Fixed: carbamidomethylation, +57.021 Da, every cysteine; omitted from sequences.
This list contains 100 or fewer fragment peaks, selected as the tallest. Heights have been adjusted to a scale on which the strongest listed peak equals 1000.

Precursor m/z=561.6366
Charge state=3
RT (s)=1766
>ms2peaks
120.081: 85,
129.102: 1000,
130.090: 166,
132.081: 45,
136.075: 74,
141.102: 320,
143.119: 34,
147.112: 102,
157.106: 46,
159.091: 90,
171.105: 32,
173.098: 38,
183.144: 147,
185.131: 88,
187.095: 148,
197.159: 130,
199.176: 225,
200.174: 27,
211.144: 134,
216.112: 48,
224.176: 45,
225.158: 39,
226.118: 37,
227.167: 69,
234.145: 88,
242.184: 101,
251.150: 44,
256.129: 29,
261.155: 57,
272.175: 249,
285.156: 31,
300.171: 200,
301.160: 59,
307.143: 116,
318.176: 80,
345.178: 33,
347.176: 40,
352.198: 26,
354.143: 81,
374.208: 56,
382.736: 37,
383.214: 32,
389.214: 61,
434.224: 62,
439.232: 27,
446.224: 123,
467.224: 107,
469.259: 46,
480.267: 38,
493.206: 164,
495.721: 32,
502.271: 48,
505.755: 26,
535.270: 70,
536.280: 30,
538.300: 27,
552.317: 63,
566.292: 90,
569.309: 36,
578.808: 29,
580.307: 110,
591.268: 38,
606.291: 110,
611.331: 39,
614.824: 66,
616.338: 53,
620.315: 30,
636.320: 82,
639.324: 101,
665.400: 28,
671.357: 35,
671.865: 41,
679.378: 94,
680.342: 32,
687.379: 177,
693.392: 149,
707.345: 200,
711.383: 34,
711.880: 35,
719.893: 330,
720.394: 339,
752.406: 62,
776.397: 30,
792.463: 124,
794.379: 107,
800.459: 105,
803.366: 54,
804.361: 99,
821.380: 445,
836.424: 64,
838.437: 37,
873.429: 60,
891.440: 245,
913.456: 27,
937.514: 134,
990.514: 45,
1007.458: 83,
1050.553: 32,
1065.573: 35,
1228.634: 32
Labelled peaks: 147.112 y1; 234.145 y2; 434.224 y4; 535.270 y5; 636.320 y6; 707.345 y7; 794.379 y8; 891.440 y9; 446.224 y9++; 990.514 y10; 671.357 y13++; 580.307 b5; 693.392 b6; 792.463 b7; 129.102 y1-H2O; 345.178 y3-H2O; 873.429 y9-H2O; 776.397 y15-H2O++; 616.338 b12-H2O++; 552.317 a5; 665.400 a6
Sequences that fit:
* LLDTHLVPSATTAESK - 0.99
Modified residues: none
Chemical formula: C73H123N19O26
Error: -0.4 ppm
Protein match: (wild Malaysian banana) hypothetical protein (GSMUA_247770.1, A0A804KPY3)
Order not fixed by the main ion series: L1-D3, T4-H5, A13-E14
Another precursor seems to contribute: KIPLYQHIANIAGNK/3 at m/z 560.66, with 242.184 b2; 261.155 y2; 318.176 y3; 389.214 y4; 687.379 y7; 800.459 y8; 937.514 y9; 1065.573 y10; 1228.634 y11

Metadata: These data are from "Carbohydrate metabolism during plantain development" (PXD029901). Sample from Musa AAB Group. The sample: material: fruit pulp; extract: phenol extraction, ammonium acetate precipitation, tryptic digest. Digestion of the proteins employed trypsin. The data come from Q Exactive.